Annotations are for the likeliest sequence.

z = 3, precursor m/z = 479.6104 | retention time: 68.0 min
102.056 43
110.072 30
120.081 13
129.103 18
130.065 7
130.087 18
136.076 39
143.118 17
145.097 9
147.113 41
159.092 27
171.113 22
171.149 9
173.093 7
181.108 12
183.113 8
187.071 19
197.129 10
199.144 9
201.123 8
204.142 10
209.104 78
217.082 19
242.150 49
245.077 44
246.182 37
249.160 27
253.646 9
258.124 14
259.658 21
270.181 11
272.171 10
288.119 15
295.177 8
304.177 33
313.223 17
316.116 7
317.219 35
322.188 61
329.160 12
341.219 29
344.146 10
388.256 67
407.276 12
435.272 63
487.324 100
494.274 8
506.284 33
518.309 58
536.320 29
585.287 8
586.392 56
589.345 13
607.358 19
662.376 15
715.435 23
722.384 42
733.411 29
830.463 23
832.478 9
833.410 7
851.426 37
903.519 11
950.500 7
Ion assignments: [(147.113, "y1+ +K"), (246.182, "y2+ +V"), (317.219, "y3+ +A"), (388.256, "y4+ +A"), (487.324, "y5+ +V"), (586.392, "y6+ +V"), (715.435, "y7+ +E"), (830.463, "y8+ +D"), (209.104, "b2+ +HA"), (322.188, "b3+ +L"), (435.272, "b4+ +I"), (536.320, "b5+ +T"), (607.358, "b6+ +A"), (722.384, "b7+ +D"), (851.426, "b8+ +E"), (950.500, "b9+ +V"), (129.103, "y1-H2O+"), (130.087, "y1-NH3+"), (518.309, "b5-H2O+"), (259.658, "b5-H2O++"), (589.345, "b6-H2O+"), (295.177, "b6-H2O++"), (833.410, "b8-H2O+"), (181.108, "a2+"), (407.276, "a4+"), (143.118, "VA-CO internal"), (145.097, "TA-CO internal"), (171.113, "VA internal"), (171.149, "VV-CO internal"), (173.093, "TA internal"), (187.071, "AD internal"), (199.144, "VV internal"), (217.082, "DE-CO internal"), (242.150, "VAA internal"), (245.077, "DE internal"), (270.181, "VVA internal"), (288.119, "TAD internal"), (316.116, "ADE internal"), (341.219, "VVAA internal"), (344.146, "DEV internal"), (102.056, "E immonium"), (110.072, "H immonium")]
Interpretation: HALITADEVVAAVK
Assignment confidence: 99%
Lower-ranked matches: none
PTMs: none
Monoisotopic mass: 1435.8035 Da
Error: +4.1 ppm
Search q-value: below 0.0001
From protein: Pyruvate dehydrogenase E1 component subunit beta (Pden_3891, A1B8W3)
Residues: 438-451
Species: Paracoccus denitrificans
Stretches of unproven order: H1-A2

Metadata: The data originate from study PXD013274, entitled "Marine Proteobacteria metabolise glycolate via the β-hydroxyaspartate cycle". Taxon: Paracoccus denitrificans PD1222. Protein cleavage by trypsin. The instrument was Q Exactive.